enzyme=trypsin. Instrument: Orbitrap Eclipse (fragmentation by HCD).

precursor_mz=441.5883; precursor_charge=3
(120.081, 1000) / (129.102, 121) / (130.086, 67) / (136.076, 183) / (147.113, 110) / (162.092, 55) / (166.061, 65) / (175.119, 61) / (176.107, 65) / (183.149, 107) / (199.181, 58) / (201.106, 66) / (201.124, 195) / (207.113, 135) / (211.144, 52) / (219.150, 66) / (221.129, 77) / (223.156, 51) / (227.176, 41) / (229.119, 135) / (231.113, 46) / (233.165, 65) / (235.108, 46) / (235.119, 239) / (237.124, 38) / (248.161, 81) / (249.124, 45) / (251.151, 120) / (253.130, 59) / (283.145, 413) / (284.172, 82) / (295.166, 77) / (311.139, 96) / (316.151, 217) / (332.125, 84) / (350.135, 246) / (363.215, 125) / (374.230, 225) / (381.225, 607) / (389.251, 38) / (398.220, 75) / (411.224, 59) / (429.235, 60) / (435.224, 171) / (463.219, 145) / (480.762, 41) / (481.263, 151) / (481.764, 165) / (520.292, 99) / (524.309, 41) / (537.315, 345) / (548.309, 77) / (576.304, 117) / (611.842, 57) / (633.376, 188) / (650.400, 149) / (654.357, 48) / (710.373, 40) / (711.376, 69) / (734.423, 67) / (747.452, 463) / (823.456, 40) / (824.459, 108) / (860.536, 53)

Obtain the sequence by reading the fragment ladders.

Given a precursor m/z of 441.5883 and a charge of 3+, the neutral mass equals 1321.743 Da.

With water plus a proton (19.018) as the starting point, the y ladder from the C-terminus reads:
y1 147.113: +128.095 = K
y2 284.172: +137.059 = H
y3 381.225: +97.053 = P
y? 537.315: +156.090 = perhaps R, or G + V (order unknown)
y? 650.400: +113.085 = L/I
y? 747.452: +97.052 = P
y? 860.536: +113.084 = L/I
Subtracting the last y ion from MH+: 462.21 = an unresolved gap

b ions in order from the N-terminus, measured from a proton (1.007):
b2 235.108: +234.101 = perhaps A + Y, or F + S, or H + P (order unknown)
b3 350.135: +115.027 = D
b4 463.219: +113.084 = L/I
b5 576.304: +113.085 = L/I

Partial sequence: (234.101 Da)DLLPL(156.090 Da)PHK. Any L could be I.

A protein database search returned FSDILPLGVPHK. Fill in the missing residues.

234.101 Da is FS, whose residues add up to 234.100.
156.090 Da is GV, whose residues add up to 156.090.
Its calculated mass is 1321.739 Da, and the precursor gives 1321.743.

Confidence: fairly confident
Peak annotations:
  147.113 y1
  284.172 y2
  381.225 y3
  537.315 y5
  650.400 y6
  747.452 y7
  374.230 y7^2
  860.536 y8
  235.108 b2
  350.135 b3
  463.219 b4
  576.304 b5
  129.102 y1-H2O
  130.086 y1-NH3
  363.215 y3-H2O
  520.292 y5-NH3
  633.376 y6-NH3
  332.125 b3-H2O
  207.113 a2
  435.224 a4
  548.309 a5
  183.149 int LP-CO
  199.181 int IL-CO
  201.124 int DI-CO
  211.144 int LP
  227.176 int IL
  229.119 int DI
  235.119 int PH
  316.151 int SDI
  429.235 int SDIL
  120.081 F immonium
Probably mixed in: VFLHLADIYTK (3+), giving y2 248.161, y3 411.224, y4 524.309, y6 710.373, y7 823.456